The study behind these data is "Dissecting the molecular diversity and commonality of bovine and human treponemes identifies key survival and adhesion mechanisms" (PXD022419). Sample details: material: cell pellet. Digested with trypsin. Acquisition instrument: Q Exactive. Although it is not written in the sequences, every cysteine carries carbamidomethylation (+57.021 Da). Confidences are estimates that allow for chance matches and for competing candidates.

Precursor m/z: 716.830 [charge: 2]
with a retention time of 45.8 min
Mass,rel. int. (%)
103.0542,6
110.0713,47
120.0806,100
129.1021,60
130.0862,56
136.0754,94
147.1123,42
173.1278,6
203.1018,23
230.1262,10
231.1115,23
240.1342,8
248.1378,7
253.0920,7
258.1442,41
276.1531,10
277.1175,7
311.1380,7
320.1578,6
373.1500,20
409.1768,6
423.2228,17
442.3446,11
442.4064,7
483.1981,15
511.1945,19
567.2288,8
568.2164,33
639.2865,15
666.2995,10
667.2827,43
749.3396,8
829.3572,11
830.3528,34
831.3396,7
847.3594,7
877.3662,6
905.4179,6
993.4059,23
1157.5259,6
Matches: {"QFDHGVYYFEK": 0.99}
Formula: C69H89N15O19 | Theoretical neutral mass: 1431.6459 Da | Bond coverage: 6 of 10 | From protein: Tetratricopeptide repeat protein (HMPREF9195_00105, A0AA87NNY9) | Residues the ladder does not order: Q1-H4, G5-V6
Fragment ions: imm. H at 110.07; imm. F at 120.08; y1-H2O at 129.10; y1-NH3 at 130.09; imm. Y at 136.08; y1 at 147.11; a2 at 248.14; int(DH) at 253.09; y2-H2O at 258.14; y2 at 276.15; int(FE) at 277.12; int(YF) at 311.14; int(GVY) at 320.16; b3-H2O at 373.15; y3 at 423.22; b4-NH3 at 511.19; b5-H2O at 567.23; b5-NH3 at 568.22; b6-H2O at 666.30; b6-NH3 at 667.28; y5 at 749.34; b7-H2O at 829.36; b7-NH3 at 830.35; b7 at 847.36; y7 at 905.42; b8-NH3 at 993.41; b9 at 1157.53